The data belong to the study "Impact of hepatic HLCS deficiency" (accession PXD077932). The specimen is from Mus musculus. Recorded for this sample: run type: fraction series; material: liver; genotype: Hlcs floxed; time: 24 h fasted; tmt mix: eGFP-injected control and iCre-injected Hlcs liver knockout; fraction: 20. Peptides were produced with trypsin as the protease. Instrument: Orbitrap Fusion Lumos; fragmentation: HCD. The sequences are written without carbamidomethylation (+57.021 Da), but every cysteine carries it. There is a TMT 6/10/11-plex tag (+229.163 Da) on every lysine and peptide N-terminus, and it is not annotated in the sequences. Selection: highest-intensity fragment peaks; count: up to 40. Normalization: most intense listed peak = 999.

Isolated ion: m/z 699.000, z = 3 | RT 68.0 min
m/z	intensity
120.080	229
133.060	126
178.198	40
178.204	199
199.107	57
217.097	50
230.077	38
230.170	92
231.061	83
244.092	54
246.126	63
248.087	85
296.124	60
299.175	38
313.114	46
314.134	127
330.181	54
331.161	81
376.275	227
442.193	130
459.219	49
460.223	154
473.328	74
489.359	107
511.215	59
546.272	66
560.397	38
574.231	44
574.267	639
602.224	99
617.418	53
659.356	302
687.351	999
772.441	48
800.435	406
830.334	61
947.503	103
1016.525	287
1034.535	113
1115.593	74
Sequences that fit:
1. DDNIIFSVPTDQCIDN | 99%
Formula: C86[13C]4H140N21[15N]O33S | Monoisotopic mass: 2093.9778 Da | Matched intensity: 77% | Backbone bonds with an ion: 8 of 15 | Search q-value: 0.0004 | Measured neutral mass: 2093.978 Da | Residues the ladder does not order: D1-D2, V8-I14
Labelled peaks:
y1	133.060
y2	248.087
b2	460.223
b3	574.267
b4	687.351
b5	800.435
b6	947.503
b7	1034.535
y2-H2O	230.077
y2-NH3	231.061
b7-H2O	1016.525
b8-H2O	1115.593
a3	546.272
a4	659.356
a5	772.441
int(PT)	199.107
int(DQ)	244.092
int(PTD-H2O)	296.124
int(PTD)	314.134
int(PTDQ)	442.193
int(PTDQC)	602.224
imm(F)	120.080
cleaved tag	230.170